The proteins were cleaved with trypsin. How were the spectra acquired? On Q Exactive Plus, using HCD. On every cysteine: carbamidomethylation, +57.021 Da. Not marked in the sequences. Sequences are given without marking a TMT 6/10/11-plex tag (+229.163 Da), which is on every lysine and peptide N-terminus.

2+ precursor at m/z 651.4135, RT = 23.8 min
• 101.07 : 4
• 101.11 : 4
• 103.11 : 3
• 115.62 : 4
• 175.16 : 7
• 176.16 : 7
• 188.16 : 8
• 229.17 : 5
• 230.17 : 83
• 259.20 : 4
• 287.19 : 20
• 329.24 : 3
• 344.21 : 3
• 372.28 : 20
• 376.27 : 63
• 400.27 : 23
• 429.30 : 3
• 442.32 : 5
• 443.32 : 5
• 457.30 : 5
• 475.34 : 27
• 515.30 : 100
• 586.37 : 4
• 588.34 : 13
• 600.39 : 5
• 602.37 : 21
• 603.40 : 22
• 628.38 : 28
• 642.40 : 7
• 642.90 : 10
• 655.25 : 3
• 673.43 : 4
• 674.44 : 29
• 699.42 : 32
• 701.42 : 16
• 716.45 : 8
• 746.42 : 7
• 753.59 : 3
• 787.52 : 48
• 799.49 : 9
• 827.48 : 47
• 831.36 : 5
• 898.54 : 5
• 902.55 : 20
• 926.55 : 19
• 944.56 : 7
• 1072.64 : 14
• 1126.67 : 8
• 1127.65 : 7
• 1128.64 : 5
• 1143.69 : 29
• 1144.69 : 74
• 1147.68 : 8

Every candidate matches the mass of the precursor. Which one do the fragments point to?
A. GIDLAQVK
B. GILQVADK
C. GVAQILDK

(A)

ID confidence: 0.99
Assigned peaks: 376.27 = y1 | 475.34 = y2 | 603.40 = y3 | 674.44 = y4 | 787.52 = y5 | 902.55 = y6 | 287.19 = b1 | 400.27 = b2 | 515.30 = b3 | 628.38 = b4 | 699.42 = b5 | 827.48 = b6 | 926.55 = b7 | 586.37 = y3-NH3 | 259.20 = a1 | 372.28 = a2 | 600.39 = a4 | 799.49 = a6 | 642.90 = precursor-NH3^2 | 101.07 = Imm-Q | 230.17 = tag ion
Probable co-eluting peptide: GGIMIPEK, charge 2, m/z 651.90; its peaks: 344.21 = b2 | 457.30 = b3 | 588.34 = b4 | 602.37 = y3 | 701.42 = b5